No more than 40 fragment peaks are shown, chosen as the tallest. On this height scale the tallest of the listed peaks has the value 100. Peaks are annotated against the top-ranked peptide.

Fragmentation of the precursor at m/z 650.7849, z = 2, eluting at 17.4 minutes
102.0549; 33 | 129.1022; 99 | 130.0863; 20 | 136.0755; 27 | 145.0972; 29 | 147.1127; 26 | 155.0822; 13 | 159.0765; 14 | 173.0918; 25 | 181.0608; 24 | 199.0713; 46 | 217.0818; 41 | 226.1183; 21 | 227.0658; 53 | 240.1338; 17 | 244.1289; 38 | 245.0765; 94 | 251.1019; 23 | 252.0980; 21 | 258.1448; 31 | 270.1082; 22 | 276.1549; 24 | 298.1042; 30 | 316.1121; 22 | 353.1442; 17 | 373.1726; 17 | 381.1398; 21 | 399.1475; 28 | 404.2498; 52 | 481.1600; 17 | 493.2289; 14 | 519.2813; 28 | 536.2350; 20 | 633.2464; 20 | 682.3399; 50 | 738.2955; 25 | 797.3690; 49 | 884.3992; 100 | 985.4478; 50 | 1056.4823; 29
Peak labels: 147.1127 = y1, 276.1549 = y2, 404.2498 = y3, 519.2813 = y4, 682.3399 = y5, 797.3690 = y6, 884.3992 = y7, 985.4478 = y8, 493.2289 = y8 2+, 1056.4823 = y9, 245.0765 = b2, 316.1121 = b3, 129.1022 = y1-H2O, 130.0863 = y1-NH3, 258.1448 = y2-H2O, 227.0658 = b2-H2O, 298.1042 = b3-H2O, 399.1475 = b4-H2O, 102.0549 = a1, 217.0818 = a2, 145.0972 = int(AT-CO), 155.0822 = int(AT-H2O), 173.0918 = int(AT), 244.1289 = int(DK), 373.1726 = int(DKE), 536.2350 = int(YDKE), 136.0755 = imm Y
Sequences that fit:
  EDATSDYDKEK (prob. 90%)
Modified residues: none
Elemental formula: C53H81N13O25
Calculated monoisotopic mass: 1299.5467 Da
Error: +6.6 ppm
Explained intensity: 78%
Bond coverage: 9 of 10
Observed mass: 1299.555 Da

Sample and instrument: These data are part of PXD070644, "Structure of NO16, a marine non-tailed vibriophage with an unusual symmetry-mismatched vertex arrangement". The study's record names Vibrio anguillarum and Elsinorevirus NO16. Sample details: material: SDS-PAGE gel band (60 kDa) of purified phage preparation; extract: in-gel trypsin digestion. The protease here was trypsin. Precursors were fragmented using HCD; instrument: Orbitrap Exploris 240.